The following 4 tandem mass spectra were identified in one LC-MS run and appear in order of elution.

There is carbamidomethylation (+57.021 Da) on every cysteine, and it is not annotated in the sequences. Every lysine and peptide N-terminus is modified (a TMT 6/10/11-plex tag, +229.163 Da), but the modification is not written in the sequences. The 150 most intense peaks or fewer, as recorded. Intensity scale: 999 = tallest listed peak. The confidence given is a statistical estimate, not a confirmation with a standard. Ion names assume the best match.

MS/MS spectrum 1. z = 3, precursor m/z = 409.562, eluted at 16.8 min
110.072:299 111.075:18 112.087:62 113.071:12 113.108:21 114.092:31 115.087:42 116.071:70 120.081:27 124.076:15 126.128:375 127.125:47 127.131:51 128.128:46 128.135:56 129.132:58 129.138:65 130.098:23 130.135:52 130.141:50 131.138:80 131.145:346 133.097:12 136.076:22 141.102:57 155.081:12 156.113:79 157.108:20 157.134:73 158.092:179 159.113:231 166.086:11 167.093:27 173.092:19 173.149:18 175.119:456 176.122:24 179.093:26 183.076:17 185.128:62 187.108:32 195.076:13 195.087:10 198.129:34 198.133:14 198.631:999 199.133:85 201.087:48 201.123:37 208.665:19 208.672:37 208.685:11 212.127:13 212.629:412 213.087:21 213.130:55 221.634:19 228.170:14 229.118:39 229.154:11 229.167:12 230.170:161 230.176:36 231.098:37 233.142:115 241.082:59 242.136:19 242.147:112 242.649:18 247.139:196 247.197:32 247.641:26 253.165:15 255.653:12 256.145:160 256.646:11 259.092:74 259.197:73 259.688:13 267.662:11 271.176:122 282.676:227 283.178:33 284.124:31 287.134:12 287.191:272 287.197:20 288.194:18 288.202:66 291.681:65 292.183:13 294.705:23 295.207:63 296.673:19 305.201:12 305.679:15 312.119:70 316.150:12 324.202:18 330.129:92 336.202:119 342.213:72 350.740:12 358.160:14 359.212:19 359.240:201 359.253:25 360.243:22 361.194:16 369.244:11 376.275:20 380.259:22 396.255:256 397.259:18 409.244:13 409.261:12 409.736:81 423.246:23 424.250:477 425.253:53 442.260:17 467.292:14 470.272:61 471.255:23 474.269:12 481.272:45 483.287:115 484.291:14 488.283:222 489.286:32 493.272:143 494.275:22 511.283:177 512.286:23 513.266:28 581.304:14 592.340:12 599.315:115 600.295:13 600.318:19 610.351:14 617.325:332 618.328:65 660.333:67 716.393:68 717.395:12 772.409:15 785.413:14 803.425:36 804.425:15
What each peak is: 110.072 is imm(H); 111.075 is imm(H) isotope; 112.087 is imm(R-NH3); 126.128 is tag reporter; 127.125 is tag reporter; 127.131 is tag reporter; 128.128 is tag reporter; 128.135 is tag reporter; 129.132 is tag reporter; 129.138 is tag reporter; 130.135 is tag reporter; 130.141 is tag reporter; 131.138 is tag reporter; 131.145 is tag reporter; 157.108 is y(1)-H2O; 157.134 is int. AL-CO; 158.092 is y(1)-NH3; 159.113 is int. SV-CO; 173.092 is int. EA-CO; 175.119 is y(1); 176.122 is y(1) isotope; 183.076 is int. EA-H2O; 185.128 is int. AL; 187.108 is int. SV; 201.087 is int. EA; 201.123 is int. VE-CO; 212.629 is b(2)^2; 213.130 is b(2)^2 isotope; 229.118 is int. VE; 230.170 is whole tag; 231.098 is int. EE-CO; 241.082 is int. EE-H2O; 247.139 is b(3)-H2O^2; 247.641 is b(3)-H2O^2 isotope; 256.145 is b(3)^2; 256.646 is b(3)^2 isotope; 259.092 is int. EE; 259.197 is a(1); 271.176 is y(2)-NH3; 287.191 is b(1); 288.194 is b(1) isotope; 288.202 is y(2); 296.673 is b(4)-H2O^2; 305.679 is b(4)^2; 312.119 is int. EEA-H2O; 316.150 is int. SVE; 330.129 is int. EEA; 342.213 is y(3)-NH3; 358.160 is int. VEE; 359.240 is y(3); 360.243 is y(3) isotope; 361.194 is b(5)-H2O^2; 396.255 is a(2); 397.259 is a(2) isotope; 424.250 is b(2); 425.253 is b(2) isotope; 470.272 is y(4)-H2O; 471.255 is y(4)-NH3; 483.287 is a(3); 484.291 is a(3) isotope; 488.283 is y(4); 489.286 is y(4) isotope; 493.272 is b(3)-H2O; 494.275 is b(3)-H2O isotope; 511.283 is b(3); 512.286 is b(3) isotope; 592.340 is b(4)-H2O; 599.315 is y(5)-H2O; 600.295 is y(5)-NH3; 600.318 is y(5)-H2O isotope; 610.351 is b(4); 617.325 is y(5); 618.328 is y(5) isotope; 716.393 is y(6); 717.395 is y(6) isotope; 785.413 is y(7)-H2O; 803.425 is y(7); 804.425 is y(7) isotope
Putative peptide: GHSVEEALR, probability 0.99
Share of listed intensity explained: 69%; Source protein: Epiplakin (EPPK1, P58107); Neutral mass: 1225.664 Da; Order not fixed by the main ion series: none

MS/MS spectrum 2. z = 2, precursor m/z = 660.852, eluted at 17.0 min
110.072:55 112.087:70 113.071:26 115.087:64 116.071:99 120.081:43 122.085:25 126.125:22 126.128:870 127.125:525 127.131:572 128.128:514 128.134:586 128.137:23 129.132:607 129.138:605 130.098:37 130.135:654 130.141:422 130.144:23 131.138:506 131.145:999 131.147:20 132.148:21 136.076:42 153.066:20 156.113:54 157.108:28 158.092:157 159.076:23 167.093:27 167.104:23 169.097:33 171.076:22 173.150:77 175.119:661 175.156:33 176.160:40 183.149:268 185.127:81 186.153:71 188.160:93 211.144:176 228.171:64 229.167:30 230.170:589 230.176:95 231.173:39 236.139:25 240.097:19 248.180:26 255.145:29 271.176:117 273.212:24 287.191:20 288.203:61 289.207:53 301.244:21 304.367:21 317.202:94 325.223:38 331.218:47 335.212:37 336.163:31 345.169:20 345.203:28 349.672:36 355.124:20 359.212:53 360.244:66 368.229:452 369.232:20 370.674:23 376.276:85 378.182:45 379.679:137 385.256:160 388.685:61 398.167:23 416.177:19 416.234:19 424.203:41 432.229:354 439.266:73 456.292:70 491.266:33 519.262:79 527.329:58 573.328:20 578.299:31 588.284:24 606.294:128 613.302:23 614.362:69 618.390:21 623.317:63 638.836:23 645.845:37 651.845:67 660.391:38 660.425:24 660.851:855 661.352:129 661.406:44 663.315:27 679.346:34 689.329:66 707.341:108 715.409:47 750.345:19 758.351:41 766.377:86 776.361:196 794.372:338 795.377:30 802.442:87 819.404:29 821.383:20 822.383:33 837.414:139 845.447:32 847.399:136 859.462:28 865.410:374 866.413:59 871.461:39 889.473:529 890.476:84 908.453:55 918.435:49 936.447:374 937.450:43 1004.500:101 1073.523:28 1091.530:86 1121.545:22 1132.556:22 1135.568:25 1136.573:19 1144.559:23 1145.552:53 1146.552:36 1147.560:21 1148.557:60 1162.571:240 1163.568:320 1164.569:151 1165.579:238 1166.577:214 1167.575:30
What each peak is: 112.087 is imm(R-NH3); 126.125 is tag reporter; 126.128 is tag reporter; 127.125 is tag reporter; 127.131 is tag reporter; 128.128 is tag reporter; 128.134 is tag reporter; 128.137 is tag reporter; 129.132 is tag reporter; 129.138 is tag reporter; 130.135 is tag reporter; 130.141 is tag reporter; 130.144 is tag reporter; 131.138 is tag reporter; 131.145 is tag reporter; 131.147 is tag reporter; 132.148 is tag reporter isotope; 157.108 is y(1)-H2O; 158.092 is y(1)-NH3; 159.076 is int. SA; 169.097 is int. AP; 175.119 is y(1); 183.149 is int. PL-CO; 211.144 is int. PL; 230.170 is whole tag; 231.173 is whole tag isotope; 271.176 is y(2)-NH3; 288.203 is y(2); 317.202 is b(1); 368.229 is y(3)-NH3; 369.232 is y(3)-NH3 isotope; 385.256 is y(3); 432.229 is b(2); 439.266 is y(4)-NH3; 456.292 is y(4); 491.266 is a(3); 519.262 is b(3); 527.329 is y(5); 578.299 is a(4); 588.284 is b(4)-H2O; 606.294 is b(4); 614.362 is y(6); 651.845 is precursor-H2O^2; 660.851 is precursor^2; 661.352 is precursor^2 isotope; 679.346 is a(5); 689.329 is b(5)-H2O; 707.341 is b(5); 715.409 is y(7); 766.377 is a(6); 776.361 is b(6)-H2O; 794.372 is b(6); 795.377 is b(6) isotope; 802.442 is y(8); 837.414 is a(7); 847.399 is b(7)-H2O; 865.410 is b(7); 866.413 is b(7) isotope; 871.461 is y(9)-H2O; 889.473 is y(9); 890.476 is y(9) isotope; 908.453 is a(8); 918.435 is b(8)-H2O; 936.447 is b(8); 937.450 is b(8) isotope; 1004.500 is y(10)
Putative peptide: SDSSTSAAPLR, probability 0.99
Share of listed intensity explained: 78%; Source protein: Peroxisome assembly protein 26 (PEX26, Q7Z412); Neutral mass: 1319.689 Da; Order not fixed by the main ion series: none

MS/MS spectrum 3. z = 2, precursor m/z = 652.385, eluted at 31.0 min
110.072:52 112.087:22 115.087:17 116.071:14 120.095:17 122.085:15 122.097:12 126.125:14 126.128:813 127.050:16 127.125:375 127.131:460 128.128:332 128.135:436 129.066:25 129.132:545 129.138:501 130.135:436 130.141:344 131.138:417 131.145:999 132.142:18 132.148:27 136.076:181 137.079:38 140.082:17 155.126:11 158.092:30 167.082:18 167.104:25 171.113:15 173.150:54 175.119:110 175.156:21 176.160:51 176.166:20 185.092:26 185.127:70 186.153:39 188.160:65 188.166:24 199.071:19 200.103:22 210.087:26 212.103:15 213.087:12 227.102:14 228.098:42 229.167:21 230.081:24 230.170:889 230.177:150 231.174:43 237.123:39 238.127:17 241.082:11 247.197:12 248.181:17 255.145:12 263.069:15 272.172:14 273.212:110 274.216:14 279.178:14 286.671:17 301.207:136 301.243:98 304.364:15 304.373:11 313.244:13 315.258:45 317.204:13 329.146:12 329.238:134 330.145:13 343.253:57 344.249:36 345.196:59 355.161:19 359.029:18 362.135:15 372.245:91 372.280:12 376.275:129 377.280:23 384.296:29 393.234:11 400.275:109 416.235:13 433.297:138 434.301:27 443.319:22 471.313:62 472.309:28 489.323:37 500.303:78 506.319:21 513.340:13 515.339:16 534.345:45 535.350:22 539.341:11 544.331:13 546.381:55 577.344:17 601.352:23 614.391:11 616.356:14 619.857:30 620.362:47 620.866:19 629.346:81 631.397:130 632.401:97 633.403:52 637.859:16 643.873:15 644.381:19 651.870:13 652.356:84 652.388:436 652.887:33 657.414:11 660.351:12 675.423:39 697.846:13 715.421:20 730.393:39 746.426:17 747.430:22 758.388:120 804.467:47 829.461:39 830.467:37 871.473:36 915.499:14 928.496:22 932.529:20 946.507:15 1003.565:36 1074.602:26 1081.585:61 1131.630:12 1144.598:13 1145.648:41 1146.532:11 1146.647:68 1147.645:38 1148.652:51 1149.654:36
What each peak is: 126.125 is tag reporter; 126.128 is tag reporter; 127.125 is tag reporter; 127.131 is tag reporter; 128.128 is tag reporter; 128.135 is tag reporter; 129.132 is tag reporter; 129.138 is tag reporter; 130.135 is tag reporter; 130.141 is tag reporter; 131.138 is tag reporter; 131.145 is tag reporter; 132.142 is tag reporter isotope; 132.148 is tag reporter isotope; 230.170 is whole tag; 231.174 is whole tag isotope; 273.212 is a(1); 274.216 is a(1) isotope; 301.207 is b(1); 329.146 is int. AQE; 344.249 is a(2); 372.245 is b(2); 376.275 is y(1); 377.280 is y(1) isotope; 433.297 is y(2); 434.301 is y(2) isotope; 472.309 is a(3); 500.303 is b(3); 546.381 is y(3); 601.352 is a(4); 629.346 is b(4); 643.873 is precursor-NH3^2; 644.381 is precursor-NH3^2 isotope; 652.388 is precursor^2; 652.887 is precursor^2 isotope; 657.414 is y(4)-H2O; 675.423 is y(4); 730.393 is a(5); 758.388 is b(5); 804.467 is y(5); 871.473 is b(6); 915.499 is y(6)-NH3; 928.496 is b(7); 932.529 is y(6); 1003.565 is y(7)
Putative peptide: AAQEELGK, probability 0.99
Share of listed intensity explained: 71%; Source protein: FK506-binding protein-like (FKBPL, Q9UIM3); Neutral mass: 1302.755 Da; Order not fixed by the main ion series: none

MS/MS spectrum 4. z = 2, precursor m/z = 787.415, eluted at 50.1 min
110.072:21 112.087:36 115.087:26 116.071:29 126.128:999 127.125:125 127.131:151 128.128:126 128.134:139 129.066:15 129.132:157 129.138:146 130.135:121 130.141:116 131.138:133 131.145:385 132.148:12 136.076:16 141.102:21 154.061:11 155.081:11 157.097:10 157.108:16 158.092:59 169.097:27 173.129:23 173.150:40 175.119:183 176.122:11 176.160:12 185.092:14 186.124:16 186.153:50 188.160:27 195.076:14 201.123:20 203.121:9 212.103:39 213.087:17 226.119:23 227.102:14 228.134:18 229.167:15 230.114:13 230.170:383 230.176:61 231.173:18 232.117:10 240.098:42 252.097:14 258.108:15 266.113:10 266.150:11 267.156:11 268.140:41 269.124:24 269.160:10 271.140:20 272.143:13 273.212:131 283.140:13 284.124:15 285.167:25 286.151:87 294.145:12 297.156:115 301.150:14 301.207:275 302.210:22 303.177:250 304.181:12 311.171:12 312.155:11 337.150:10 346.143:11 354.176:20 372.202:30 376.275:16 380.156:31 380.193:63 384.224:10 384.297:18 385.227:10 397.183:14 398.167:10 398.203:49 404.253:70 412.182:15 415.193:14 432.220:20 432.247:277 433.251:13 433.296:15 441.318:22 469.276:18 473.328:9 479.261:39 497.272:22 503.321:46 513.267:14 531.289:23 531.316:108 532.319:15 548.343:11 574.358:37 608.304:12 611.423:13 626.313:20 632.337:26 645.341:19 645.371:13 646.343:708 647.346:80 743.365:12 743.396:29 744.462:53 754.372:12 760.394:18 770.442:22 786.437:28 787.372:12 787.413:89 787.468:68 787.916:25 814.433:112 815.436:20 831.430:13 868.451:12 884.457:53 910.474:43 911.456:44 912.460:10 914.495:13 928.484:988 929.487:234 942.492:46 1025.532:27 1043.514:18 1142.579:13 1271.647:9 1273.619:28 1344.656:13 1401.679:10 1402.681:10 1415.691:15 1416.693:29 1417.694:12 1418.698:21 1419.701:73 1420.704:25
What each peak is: 112.087 is imm(R-NH3); 126.128 is tag reporter; 127.125 is tag reporter; 127.131 is tag reporter; 128.128 is tag reporter; 128.134 is tag reporter; 129.132 is tag reporter; 129.138 is tag reporter; 130.135 is tag reporter; 130.141 is tag reporter; 131.138 is tag reporter; 131.145 is tag reporter; 132.148 is tag reporter isotope; 141.102 is int. PA-CO; 157.108 is y(1)-H2O; 158.092 is y(1)-NH3; 169.097 is int. PA; 173.129 is int. TV-CO; 175.119 is y(1); 176.122 is y(1) isotope; 185.092 is int. DP-CO; 201.123 is int. TV; 212.103 is int. QT-H2O; 213.087 is int. DP; 230.114 is int. QT; 230.170 is whole tag; 231.173 is whole tag isotope; 240.098 is int. EQ-H2O; 258.108 is int. EQ; 273.212 is a(1); 283.140 is int. AQT-H2O; 284.124 is int. DPA; 285.167 is y(2)-H2O; 286.151 is y(2)-NH3; 297.156 is int. PAQ; 301.150 is int. AQT; 301.207 is b(1); 302.210 is b(1) isotope; 303.177 is y(2); 304.181 is y(2) isotope; 312.155 is int. VDP; 346.143 is int. MVD; 398.203 is int. PAQT; 404.253 is a(2); 412.182 is int. DPAQ; 415.193 is y(3)-NH3; 432.220 is y(3); 432.247 is b(2); 433.251 is b(2) isotope; 497.272 is int. PAQTV; 503.321 is a(3); 531.289 is y(4); 531.316 is b(3); 532.319 is b(3) isotope; 626.313 is int. PAQTVE; 632.337 is y(5); 646.343 is b(4); 647.346 is b(4) isotope; 743.365 is y(6)-NH3; 743.396 is b(5); 760.394 is y(6); 786.437 is a(6); 787.413 is precursor^2; 787.916 is precursor^2 isotope; 814.433 is b(6); 815.436 is b(6) isotope; 831.430 is y(7); 910.474 is y(8)-H2O; 911.456 is y(8)-NH3; 912.460 is y(8)-NH3 isotope; 914.495 is a(7); 928.484 is y(8); 929.487 is y(8) isotope; 942.492 is b(7); 1025.532 is b(8)-H2O; 1043.514 is y(9); 1142.579 is y(10); 1271.647 is b(10); 1273.619 is y(11)
Putative peptide: AMVDPAQTVEQR, probability 0.99
Share of listed intensity explained: 84%; Source protein: Carnitine O-palmitoyltransferase 1, liver isoform (CPT1A, P50416); Neutral mass: 1572.815 Da; Order not fixed by the main ion series: none

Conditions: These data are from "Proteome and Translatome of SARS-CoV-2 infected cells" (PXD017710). Organism(s): Homo sapiens. Sample conditions: run type: fraction series; material: cells; fraction: 2. Enzyme: trypsin. Peptides were fragmented with HCD and the spectra were recorded on Q Exactive HF.